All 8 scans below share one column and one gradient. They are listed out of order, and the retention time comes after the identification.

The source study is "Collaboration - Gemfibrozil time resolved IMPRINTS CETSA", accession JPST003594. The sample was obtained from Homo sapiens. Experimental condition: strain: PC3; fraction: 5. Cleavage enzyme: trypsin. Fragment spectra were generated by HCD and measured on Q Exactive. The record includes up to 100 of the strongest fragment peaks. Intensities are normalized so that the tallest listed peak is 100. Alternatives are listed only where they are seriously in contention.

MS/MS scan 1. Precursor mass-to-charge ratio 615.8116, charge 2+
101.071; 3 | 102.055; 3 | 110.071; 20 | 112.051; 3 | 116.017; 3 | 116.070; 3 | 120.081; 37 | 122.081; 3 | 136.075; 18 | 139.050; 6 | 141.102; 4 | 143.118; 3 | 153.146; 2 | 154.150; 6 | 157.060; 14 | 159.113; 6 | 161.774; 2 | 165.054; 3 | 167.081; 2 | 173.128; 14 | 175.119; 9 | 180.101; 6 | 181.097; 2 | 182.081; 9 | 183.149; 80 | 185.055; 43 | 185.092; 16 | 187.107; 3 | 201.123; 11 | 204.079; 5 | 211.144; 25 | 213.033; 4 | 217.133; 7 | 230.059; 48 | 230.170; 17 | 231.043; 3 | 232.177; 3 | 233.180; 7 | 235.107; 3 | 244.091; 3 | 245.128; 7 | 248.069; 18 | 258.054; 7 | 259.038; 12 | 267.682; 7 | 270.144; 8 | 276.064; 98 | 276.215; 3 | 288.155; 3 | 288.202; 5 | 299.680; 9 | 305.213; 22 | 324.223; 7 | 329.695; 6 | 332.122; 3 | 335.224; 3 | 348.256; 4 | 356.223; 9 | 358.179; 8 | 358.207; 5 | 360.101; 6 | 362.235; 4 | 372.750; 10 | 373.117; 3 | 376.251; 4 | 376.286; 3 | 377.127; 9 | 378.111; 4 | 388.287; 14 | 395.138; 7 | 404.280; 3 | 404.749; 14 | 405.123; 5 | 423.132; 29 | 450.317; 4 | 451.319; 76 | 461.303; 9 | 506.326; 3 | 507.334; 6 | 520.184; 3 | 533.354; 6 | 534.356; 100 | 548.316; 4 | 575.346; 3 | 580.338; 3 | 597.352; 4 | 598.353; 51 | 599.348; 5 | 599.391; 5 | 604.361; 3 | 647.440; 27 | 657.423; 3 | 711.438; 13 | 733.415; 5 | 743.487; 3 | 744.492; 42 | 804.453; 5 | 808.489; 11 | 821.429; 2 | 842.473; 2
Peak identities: 451.319 -> y(1) +K(tmtpro) | 598.353 -> y(2) +M(ox) | 711.438 -> y(3) +I | 808.489 -> y(4) +P | 404.749 -> y(4)²⁺ | 276.064 -> b(2) +C(cam)D | 423.132 -> b(3) +F | 520.184 -> b(4) +P | 534.356 -> y(2)-CH4SO | 647.440 -> y(3)-CH4SO | 744.492 -> y(4)-CH4SO | 372.750 -> y(4)-CH4SO²⁺ | 258.054 -> b(2)-H2O | 405.123 -> b(3)-H2O | 248.069 -> a(2) | 395.138 -> a(3) | 358.179 -> internal PIM(ox) | 120.081 -> imm F | 305.213 -> intact tag
Proposed sequence: C(cam)DFPIM(ox)K(tmtpro)
Probability correct: 99%
RT: 43.3 min

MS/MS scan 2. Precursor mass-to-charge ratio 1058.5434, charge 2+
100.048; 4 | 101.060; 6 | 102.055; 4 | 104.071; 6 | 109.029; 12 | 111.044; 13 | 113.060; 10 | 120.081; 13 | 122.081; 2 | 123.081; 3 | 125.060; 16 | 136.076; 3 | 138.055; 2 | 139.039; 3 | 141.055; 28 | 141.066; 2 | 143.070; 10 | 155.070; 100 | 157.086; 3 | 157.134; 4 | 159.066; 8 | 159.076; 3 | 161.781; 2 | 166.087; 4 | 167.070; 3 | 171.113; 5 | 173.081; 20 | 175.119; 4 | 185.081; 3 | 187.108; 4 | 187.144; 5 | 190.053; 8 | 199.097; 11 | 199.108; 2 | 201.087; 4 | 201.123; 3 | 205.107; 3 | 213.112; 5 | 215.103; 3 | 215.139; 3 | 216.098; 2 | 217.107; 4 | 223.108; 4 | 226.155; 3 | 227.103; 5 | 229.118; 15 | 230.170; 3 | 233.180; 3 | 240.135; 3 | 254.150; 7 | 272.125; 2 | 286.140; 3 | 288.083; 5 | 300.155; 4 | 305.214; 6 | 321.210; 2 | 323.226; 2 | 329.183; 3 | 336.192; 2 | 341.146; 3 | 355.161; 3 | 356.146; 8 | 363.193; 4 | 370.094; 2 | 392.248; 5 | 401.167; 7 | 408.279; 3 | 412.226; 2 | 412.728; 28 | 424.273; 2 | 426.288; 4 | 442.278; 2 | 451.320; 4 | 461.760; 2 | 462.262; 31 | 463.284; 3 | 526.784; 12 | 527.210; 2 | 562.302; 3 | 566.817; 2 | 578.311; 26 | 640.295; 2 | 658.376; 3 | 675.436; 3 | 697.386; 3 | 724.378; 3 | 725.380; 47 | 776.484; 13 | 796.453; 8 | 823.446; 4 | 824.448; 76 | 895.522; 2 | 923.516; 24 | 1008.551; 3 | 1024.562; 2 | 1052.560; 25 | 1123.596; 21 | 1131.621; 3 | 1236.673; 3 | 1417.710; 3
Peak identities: 166.087 -> y(1) +F | 223.108 -> y(2) +G | 336.192 -> y(3) +L | 392.248 -> b(1) +(tmtpro)-S | 463.284 -> b(2) +A | 578.311 -> b(3) +D | 725.380 -> b(4) +F | 824.448 -> b(5) +V | 923.516 -> b(6) +V | 1052.560 -> b(7) +E | 1123.596 -> b(8) +A | 1236.673 -> b(9) +I | 697.386 -> a(4) | 796.453 -> a(5) | 895.522 -> a(6) | 1024.562 -> a(7) | 272.125 -> internal DVG | 286.140 -> internal IGD | 288.083 -> internal GDD | 300.155 -> internal VEA | 329.183 -> internal GTLG | 401.167 -> internal IGDD | 102.055 -> imm E | 120.081 -> imm F | 305.214 -> intact tag
Proposed sequence: (tmtpro)-SADFVVEAIGDDVGTLGF
Probability correct: 99%
RT: 74.0 min

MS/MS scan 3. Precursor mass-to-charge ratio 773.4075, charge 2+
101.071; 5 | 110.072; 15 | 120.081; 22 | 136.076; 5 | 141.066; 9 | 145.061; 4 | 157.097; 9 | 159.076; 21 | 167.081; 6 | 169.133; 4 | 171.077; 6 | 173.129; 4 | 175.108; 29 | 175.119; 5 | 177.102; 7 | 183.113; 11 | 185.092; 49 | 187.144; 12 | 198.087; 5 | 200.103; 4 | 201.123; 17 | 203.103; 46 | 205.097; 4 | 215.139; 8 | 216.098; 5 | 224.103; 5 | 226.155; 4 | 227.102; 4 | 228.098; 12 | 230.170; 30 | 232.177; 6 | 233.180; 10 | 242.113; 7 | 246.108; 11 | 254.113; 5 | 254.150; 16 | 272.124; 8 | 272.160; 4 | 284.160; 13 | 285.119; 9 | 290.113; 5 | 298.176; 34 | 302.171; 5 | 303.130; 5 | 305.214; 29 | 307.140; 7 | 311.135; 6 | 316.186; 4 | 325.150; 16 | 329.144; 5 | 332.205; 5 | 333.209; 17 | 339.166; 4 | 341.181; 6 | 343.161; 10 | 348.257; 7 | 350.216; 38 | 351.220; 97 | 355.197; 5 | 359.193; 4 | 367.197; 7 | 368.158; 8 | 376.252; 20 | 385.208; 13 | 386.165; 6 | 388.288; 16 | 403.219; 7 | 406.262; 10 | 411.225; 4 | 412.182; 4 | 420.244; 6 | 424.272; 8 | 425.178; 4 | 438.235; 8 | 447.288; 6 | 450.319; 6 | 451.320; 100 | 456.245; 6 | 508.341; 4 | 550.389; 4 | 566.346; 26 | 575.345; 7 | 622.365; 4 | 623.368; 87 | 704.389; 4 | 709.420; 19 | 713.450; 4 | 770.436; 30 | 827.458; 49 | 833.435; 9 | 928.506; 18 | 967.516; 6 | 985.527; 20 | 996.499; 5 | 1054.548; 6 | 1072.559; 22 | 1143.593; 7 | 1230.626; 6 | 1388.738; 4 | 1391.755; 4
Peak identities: 451.320 -> y(1) +K(tmtpro) | 566.346 -> y(2) +D | 623.368 -> y(3) +G | 770.436 -> y(4) +F | 827.458 -> y(5) +G | 928.506 -> y(6) +T | 985.527 -> y(7) +G | 1072.559 -> y(8) +S | 1143.593 -> y(9) +A | 1230.626 -> y(10) +S | 203.103 -> b(2) +TT | 316.186 -> b(3) +L | 403.219 -> b(4) +S | 967.516 -> y(7)-H2O | 1054.548 -> y(8)-H2O | 185.092 -> b(2)-H2O | 298.176 -> b(3)-H2O | 385.208 -> b(4)-H2O | 456.245 -> b(5)-H2O | 175.108 -> a(2) | 141.066 -> internal SA-H2O | 145.061 -> internal SG | 159.076 -> internal SA | 173.129 -> internal LS-CO | 177.102 -> internal GF-CO | 183.113 -> internal LS-H2O | 187.144 -> internal TL-CO | 198.087 -> internal ASG-H2O | 201.123 -> internal LS | 205.097 -> internal GF | 215.139 -> internal TL | 216.098 -> internal ASG | 228.098 -> internal SAS-H2O | 246.108 -> internal SAS | 254.150 -> internal LSA-H2O | 272.160 -> internal LSA | 284.160 -> internal TLS-H2O | 302.171 -> internal TLS | 303.130 -> internal SASG | 359.193 -> internal LSAS | 120.081 -> imm F | 305.214 -> intact tag
Proposed sequence: TTLSASGTGFGDK(tmtpro)
Probability correct: 99%
RT: 39.9 min

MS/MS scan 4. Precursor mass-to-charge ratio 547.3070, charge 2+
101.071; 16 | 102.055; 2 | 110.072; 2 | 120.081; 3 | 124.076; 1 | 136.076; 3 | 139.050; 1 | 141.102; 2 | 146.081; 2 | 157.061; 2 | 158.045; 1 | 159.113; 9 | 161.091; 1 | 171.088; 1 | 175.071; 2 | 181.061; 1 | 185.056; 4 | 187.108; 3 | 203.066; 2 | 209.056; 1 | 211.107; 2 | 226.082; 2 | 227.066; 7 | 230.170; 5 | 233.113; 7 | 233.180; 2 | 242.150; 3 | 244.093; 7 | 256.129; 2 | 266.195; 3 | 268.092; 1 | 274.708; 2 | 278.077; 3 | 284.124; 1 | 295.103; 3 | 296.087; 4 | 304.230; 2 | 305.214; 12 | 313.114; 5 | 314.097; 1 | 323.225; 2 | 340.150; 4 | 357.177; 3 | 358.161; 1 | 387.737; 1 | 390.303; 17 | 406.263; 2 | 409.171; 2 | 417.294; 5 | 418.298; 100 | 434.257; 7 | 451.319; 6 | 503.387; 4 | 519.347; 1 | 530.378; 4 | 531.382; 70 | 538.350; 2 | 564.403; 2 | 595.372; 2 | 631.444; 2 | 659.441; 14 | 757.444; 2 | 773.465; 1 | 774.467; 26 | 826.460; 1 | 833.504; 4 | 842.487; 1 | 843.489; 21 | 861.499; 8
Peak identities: 233.113 -> y(2) +VD | 418.298 -> b(1) +(tmtpro)-L | 531.382 -> b(2) +L | 659.441 -> b(3) +Q | 774.467 -> b(4) +D | 861.499 -> b(5) +S | 757.444 -> b(4)-NH3 | 843.489 -> b(5)-H2O | 390.303 -> a(1) | 503.387 -> a(2) | 631.444 -> a(3) | 833.504 -> a(5) | 159.113 -> internal SV-CO | 175.071 -> internal DS-CO | 185.056 -> internal DS-H2O | 187.108 -> internal SV | 203.066 -> internal DS | 242.150 -> internal LQ | 244.093 -> internal QD | 357.177 -> internal LQD | 101.071 -> imm Q | 305.214 -> intact tag
Proposed sequence: (tmtpro)-LLQDSVD
Probability correct: 90%
RT: 56.0 min

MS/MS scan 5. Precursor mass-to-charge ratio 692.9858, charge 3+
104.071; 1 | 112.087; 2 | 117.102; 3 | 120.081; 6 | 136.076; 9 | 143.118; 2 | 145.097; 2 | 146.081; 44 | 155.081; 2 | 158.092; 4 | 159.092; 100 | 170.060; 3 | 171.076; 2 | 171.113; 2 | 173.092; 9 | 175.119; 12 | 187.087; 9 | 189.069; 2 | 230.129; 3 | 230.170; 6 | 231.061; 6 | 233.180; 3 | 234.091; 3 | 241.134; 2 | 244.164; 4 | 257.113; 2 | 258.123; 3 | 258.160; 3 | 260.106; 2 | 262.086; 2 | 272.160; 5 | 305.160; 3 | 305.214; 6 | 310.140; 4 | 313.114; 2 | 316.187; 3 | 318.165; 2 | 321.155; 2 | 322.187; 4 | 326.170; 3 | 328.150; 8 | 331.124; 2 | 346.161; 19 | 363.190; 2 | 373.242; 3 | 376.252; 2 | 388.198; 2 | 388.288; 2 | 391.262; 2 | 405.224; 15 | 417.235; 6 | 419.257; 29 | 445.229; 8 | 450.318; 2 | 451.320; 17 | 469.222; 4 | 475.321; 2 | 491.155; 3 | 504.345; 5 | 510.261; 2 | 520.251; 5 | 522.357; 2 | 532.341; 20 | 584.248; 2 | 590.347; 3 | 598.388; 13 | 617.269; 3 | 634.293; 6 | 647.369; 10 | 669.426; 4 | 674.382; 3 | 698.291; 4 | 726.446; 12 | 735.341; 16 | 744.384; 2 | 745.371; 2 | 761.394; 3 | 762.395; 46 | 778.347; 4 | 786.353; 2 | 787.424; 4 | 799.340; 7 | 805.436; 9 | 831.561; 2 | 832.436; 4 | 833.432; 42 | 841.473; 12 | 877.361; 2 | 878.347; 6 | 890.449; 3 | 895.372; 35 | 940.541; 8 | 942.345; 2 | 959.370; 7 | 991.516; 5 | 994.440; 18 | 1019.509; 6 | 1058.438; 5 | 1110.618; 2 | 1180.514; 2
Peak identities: 175.119 -> y(1) +R | 322.187 -> y(2) +F | 469.222 -> y(3) +M(ox) | 584.248 -> y(4) +D | 698.291 -> y(5) +N | 799.340 -> y(6) +T | 959.370 -> y(7) +C(cam) | 1058.438 -> y(8) +V | 419.257 -> b(1) +(tmtpro)-N | 532.341 -> b(2) +I | 647.369 -> b(3) +N(deam) | 762.395 -> b(4) +D | 833.432 -> b(5) +A | 1019.509 -> b(6) +W | 158.092 -> y(1)-NH3 | 305.160 -> y(2)-NH3 | 405.224 -> y(3)-CH4SO | 520.251 -> y(4)-CH4SO | 634.293 -> y(5)-CH4SO | 735.341 -> y(6)-CH4SO | 895.372 -> y(7)-CH4SO | 942.345 -> y(7)-NH3 | 994.440 -> y(8)-CH4SO | 1180.514 -> y(9)-CH4SO | 744.384 -> b(4)-H2O | 745.371 -> b(4)-NH3 | 391.262 -> a(1) | 504.345 -> a(2) | 805.436 -> a(5) | 991.516 -> a(6) | 230.129 -> internal AW-CO | 231.061 -> internal N(deam)D | 234.091 -> internal C(cam)T-CO | 258.123 -> internal AW | 260.106 -> internal VC(cam) | 262.086 -> internal C(cam)T | 313.114 -> internal TND-H2O | 331.124 -> internal TND | 491.155 -> internal C(cam)TND | 112.087 -> imm R-NH3 | 120.081 -> imm F | 159.092 -> imm W | 305.214 -> intact tag
Proposed sequence: (tmtpro)-NIN(deam)DAWVC(cam)TNDM(ox)FR
Probability correct: 99%
RT: 55.9 min

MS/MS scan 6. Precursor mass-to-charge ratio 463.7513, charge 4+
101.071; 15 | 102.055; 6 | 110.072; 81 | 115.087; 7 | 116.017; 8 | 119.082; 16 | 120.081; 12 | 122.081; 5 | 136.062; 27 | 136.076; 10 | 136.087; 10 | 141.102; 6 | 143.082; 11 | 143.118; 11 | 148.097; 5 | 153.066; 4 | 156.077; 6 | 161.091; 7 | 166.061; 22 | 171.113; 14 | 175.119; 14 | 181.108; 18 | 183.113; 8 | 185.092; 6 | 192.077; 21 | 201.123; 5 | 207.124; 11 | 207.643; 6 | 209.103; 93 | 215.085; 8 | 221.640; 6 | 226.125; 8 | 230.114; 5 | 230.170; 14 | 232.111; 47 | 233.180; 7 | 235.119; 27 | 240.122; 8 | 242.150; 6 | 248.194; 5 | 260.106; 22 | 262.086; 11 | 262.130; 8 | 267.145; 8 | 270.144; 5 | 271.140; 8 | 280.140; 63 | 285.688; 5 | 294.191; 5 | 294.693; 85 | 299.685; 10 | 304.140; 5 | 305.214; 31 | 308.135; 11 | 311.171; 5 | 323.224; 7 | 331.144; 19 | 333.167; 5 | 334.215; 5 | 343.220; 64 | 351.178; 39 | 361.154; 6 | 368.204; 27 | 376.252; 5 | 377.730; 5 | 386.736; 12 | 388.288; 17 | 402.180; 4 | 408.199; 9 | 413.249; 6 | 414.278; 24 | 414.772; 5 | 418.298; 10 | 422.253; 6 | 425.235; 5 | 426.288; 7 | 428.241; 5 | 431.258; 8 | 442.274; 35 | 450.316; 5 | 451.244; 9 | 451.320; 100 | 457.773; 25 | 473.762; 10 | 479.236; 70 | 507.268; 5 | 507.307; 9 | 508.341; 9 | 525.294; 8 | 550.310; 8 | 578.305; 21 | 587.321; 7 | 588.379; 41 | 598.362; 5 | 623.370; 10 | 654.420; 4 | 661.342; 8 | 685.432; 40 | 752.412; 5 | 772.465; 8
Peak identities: 451.320 -> y(1) +K(tmtpro) | 588.379 -> y(2) +H | 294.693 -> y(2)²⁺ | 685.432 -> y(3) +P | 343.220 -> y(3)²⁺ | 772.465 -> y(4) +S | 386.736 -> y(4)²⁺ | 422.253 -> y(5)²⁺ +A | 457.773 -> y(6)²⁺ +A | 507.307 -> y(7)²⁺ +V | 587.321 -> y(8)²⁺ +C(cam) | 209.103 -> b(2) +AH | 280.140 -> b(3) +A | 351.178 -> b(4) +A | 479.236 -> b(5) +Q | 240.122 -> b(5)²⁺ | 578.305 -> b(6) +V | 377.730 -> y(4)-H2O²⁺ | 413.249 -> y(5)-H2O²⁺ | 262.130 -> b(3)-H2O | 333.167 -> b(4)-H2O | 661.342 -> b(7)-H2O | 181.108 -> a(2) | 451.244 -> a(5) | 550.310 -> a(6) | 115.087 -> internal AA-CO | 143.082 -> internal AA | 143.118 -> internal VA-CO | 171.113 -> internal VA | 183.113 -> internal VT-H2O | 185.092 -> internal SP | 201.123 -> internal VT | 207.124 -> internal PH-CO | 230.114 -> internal AAS | 232.111 -> internal C(cam)V-CO | 235.119 -> internal PH | 242.150 -> internal VAA | 260.106 -> internal C(cam)V | 262.086 -> internal TC(cam) | 271.140 -> internal AAQ | 331.144 -> internal C(cam)VA | 361.154 -> internal VTC(cam) | 402.180 -> internal C(cam)VAA | 408.199 -> internal HAAQ | 101.071 -> imm Q | 110.072 -> imm H | 305.214 -> intact tag
Proposed sequence: AHAAQVTC(cam)VAASPHK(tmtpro)
Probability correct: 99%
RT: 24.5 min

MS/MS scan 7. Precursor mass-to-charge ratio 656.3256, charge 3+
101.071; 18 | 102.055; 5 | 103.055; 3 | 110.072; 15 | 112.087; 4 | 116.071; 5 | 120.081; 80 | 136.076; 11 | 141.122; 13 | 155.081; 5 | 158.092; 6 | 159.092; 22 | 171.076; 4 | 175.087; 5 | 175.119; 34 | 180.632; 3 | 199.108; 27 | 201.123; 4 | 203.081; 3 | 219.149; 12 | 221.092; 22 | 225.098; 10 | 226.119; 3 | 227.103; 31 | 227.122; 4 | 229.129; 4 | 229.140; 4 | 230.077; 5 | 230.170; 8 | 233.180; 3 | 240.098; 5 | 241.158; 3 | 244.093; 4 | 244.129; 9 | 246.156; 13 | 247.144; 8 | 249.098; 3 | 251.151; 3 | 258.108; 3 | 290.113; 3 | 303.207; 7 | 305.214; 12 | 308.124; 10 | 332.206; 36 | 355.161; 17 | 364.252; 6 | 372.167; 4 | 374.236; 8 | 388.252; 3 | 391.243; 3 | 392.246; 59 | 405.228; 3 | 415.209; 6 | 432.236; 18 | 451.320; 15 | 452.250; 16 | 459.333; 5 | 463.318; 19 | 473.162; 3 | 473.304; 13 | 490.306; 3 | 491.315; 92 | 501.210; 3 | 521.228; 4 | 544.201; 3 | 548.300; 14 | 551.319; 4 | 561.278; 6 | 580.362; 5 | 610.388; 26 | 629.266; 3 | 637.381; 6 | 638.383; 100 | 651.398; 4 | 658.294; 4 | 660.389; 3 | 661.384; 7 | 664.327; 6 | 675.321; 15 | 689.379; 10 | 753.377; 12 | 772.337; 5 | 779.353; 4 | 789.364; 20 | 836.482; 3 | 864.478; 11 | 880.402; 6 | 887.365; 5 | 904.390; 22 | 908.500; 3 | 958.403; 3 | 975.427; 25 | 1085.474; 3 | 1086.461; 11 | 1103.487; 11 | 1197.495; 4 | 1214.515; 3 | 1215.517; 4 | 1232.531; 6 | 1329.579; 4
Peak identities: 175.119 -> y(1) +R | 246.156 -> y(2) +A | 432.236 -> y(3) +W | 561.278 -> y(4) +E | 675.321 -> y(5) +N | 789.364 -> y(6) +N | 904.390 -> y(7) +N(deam) | 975.427 -> y(8) +A | 1103.487 -> y(9) +Q | 1232.531 -> y(10) +E | 1329.579 -> y(11) +P | 392.246 -> b(1) +(tmtpro)-S | 491.315 -> b(2) +V | 638.383 -> b(3) +F | 864.478 -> b(5) +PE | 158.092 -> y(1)-NH3 | 229.129 -> y(2)-NH3 | 415.209 -> y(3)-NH3 | 658.294 -> y(5)-NH3 | 772.337 -> y(6)-NH3 | 887.365 -> y(7)-NH3 | 958.403 -> y(8)-NH3 | 1085.474 -> y(9)-H2O | 1086.461 -> y(9)-NH3 | 1214.515 -> y(10)-H2O | 779.353 -> y(13)-H2O²⁺ | 473.304 -> b(2)-H2O | 364.252 -> a(1) | 463.318 -> a(2) | 610.388 -> a(3) | 836.482 -> a(5) | 199.108 -> internal PE-CO | 219.149 -> internal VF-CO | 227.103 -> internal PE | 230.077 -> internal N(deam)N | 240.098 -> internal EQ-H2O | 244.093 -> internal NE | 247.144 -> internal VF | 258.108 -> internal EQ | 355.161 -> internal PEQ | 473.162 -> internal N(deam)NNE | 501.210 -> internal NEWA | 101.071 -> imm Q | 102.055 -> imm E | 112.087 -> imm R-NH3 | 120.081 -> imm F | 159.092 -> imm W | 305.214 -> intact tag | 1215.517 -> y(10)-H2O+i
Proposed sequence: (tmtpro)-SVFPEQAN(deam)NNEWAR
Probability correct: 99%
RT: 51.0 min

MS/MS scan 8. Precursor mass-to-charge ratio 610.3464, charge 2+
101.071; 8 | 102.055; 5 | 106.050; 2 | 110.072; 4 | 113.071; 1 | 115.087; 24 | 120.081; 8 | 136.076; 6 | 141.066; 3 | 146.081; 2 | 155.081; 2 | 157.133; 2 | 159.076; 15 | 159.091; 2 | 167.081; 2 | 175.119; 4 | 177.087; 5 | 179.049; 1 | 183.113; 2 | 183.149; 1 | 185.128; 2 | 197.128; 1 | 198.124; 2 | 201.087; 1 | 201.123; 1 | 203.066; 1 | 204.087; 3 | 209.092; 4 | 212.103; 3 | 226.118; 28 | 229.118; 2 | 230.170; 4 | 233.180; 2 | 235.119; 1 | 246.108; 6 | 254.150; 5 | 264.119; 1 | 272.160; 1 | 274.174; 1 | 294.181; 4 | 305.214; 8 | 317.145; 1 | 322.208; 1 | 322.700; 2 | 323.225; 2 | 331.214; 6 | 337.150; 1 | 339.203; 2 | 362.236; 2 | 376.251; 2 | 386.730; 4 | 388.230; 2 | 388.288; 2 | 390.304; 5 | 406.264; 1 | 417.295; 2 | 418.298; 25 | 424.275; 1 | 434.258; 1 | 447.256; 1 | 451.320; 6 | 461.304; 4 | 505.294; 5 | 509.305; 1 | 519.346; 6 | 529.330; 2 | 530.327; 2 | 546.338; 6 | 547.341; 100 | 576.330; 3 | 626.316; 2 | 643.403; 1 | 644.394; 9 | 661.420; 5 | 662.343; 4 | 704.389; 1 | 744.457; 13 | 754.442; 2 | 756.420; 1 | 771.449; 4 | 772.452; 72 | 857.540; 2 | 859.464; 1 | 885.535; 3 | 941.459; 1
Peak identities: 106.050 -> y(1) +S | 177.087 -> y(2) +A | 264.119 -> y(3) +S | 418.298 -> b(1) +(tmtpro)-L | 547.341 -> b(2) +E | 644.394 -> b(3) +P | 772.452 -> b(4) +Q | 885.535 -> b(5) +I | 159.076 -> y(2)-H2O | 246.108 -> y(3)-H2O | 317.145 -> y(4)-H2O | 529.330 -> b(2)-H2O | 754.442 -> b(4)-H2O | 390.304 -> a(1) | 519.346 -> a(2) | 744.457 -> a(4) | 857.540 -> a(5) | 157.133 -> internal IA-CO | 185.128 -> internal IA | 198.124 -> internal PQ-CO | 226.118 -> internal PQ | 254.150 -> internal IAS-H2O | 272.160 -> internal IAS | 339.203 -> internal PQI | 101.071 -> imm Q | 102.055 -> imm E | 305.214 -> intact tag
Proposed sequence: (tmtpro)-LEPQIASAS
Probability correct: 99%
RT: 51.7 min